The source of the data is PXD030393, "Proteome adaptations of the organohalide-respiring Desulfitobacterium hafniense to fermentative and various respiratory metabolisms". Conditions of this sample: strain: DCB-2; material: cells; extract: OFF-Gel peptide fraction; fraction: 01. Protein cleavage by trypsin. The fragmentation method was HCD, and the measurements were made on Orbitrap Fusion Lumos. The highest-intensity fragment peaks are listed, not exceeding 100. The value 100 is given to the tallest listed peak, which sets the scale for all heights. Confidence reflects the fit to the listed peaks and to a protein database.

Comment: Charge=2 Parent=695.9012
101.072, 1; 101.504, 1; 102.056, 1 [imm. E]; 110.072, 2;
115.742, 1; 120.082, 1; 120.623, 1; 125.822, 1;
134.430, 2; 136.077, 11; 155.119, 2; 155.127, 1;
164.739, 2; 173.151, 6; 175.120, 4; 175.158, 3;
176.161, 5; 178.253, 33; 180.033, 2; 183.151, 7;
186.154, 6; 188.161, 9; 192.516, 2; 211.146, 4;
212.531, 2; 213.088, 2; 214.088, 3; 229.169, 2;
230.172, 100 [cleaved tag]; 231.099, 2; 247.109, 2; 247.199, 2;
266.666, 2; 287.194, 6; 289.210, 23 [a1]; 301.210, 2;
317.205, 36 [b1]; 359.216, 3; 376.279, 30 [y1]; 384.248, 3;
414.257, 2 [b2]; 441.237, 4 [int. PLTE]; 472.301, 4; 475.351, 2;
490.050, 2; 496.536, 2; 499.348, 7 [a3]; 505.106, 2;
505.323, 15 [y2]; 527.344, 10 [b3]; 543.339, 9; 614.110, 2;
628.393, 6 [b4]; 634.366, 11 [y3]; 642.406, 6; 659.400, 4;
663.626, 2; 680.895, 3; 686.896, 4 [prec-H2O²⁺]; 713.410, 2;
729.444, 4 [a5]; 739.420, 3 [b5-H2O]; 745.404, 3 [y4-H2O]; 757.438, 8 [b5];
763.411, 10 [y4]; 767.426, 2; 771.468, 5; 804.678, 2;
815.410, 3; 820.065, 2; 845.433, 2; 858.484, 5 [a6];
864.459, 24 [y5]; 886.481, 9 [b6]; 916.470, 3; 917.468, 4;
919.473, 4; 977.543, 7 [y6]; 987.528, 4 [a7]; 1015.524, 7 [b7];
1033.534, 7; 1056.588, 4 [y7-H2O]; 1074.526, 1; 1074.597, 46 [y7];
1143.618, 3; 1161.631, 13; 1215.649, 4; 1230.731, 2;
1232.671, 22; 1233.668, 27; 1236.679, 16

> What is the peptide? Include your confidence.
{"[+229.1629]-SPLTEEEK[+229.1629]": 0.99}

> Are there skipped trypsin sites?
None present.